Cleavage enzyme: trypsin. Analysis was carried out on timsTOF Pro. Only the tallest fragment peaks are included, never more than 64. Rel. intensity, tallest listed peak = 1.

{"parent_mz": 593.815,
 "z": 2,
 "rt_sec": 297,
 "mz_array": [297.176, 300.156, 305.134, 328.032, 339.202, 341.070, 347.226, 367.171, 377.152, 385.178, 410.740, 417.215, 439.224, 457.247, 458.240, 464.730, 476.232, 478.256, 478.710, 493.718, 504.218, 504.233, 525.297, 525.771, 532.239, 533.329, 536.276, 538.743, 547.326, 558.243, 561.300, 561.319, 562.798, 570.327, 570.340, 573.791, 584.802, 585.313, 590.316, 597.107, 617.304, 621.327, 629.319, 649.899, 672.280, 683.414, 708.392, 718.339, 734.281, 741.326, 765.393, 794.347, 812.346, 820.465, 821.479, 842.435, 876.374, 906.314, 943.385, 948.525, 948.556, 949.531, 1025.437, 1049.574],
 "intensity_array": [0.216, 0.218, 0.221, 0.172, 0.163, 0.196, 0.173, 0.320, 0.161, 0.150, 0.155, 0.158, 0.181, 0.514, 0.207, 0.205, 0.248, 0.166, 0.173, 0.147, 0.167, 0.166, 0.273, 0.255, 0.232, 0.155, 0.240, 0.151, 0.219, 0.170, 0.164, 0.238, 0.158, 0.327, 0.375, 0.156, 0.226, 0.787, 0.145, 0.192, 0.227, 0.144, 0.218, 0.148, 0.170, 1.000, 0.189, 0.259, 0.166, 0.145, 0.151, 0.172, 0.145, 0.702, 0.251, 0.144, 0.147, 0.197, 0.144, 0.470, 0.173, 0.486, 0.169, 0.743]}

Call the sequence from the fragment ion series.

Precursor m/z 593.815 at 2+ works out to 1185.615 Da neutral mass.

With water plus a proton (19.018) as the starting point, the y ladder from the C-terminus reads:
y? 457.247: +438.229 = unidentified residues
y? 570.340: +113.093 = L/I
y? 683.414: +113.074 = L/I
y? 820.465: +137.051 = H
y? 948.525: +128.060 = Q
y? 1049.574: +101.049 = T
Beyond the last y ion, up to the whole peptide (MH+): 137.05 = H

b ladder (N-terminus first), start = proton (1.007):
b? 367.171: +366.164 = unidentified residues
b? 504.233: +137.062 = H
b? 617.304: +113.071 = L/I

What the steps support is HTQHLL(438.229 Da); they leave the rest open. Mass does not tell L from I, so L stands for either.

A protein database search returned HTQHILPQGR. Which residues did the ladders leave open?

- PQGR: calculated 438.234, observed 438.229
Calculated mass 1185.637 Da; observed 1185.615 Da.

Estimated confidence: 0.90
Peak identities: y4 at 457.247, y5 +L at 570.340, y6 +I at 683.414, y7 +H at 820.465, y7++ at 410.740, y8 +Q at 948.525, y9 +T at 1049.574, y9++ at 525.297, b3 +HTQ at 367.171, b4 +H at 504.233, b5 +I at 617.304, b8++ +LPQ at 478.256, b5-H2O++ at 300.156, a4 at 476.232, precursor-NH3++ at 585.313, LPQ internal at 339.202, y8 isotope at 949.531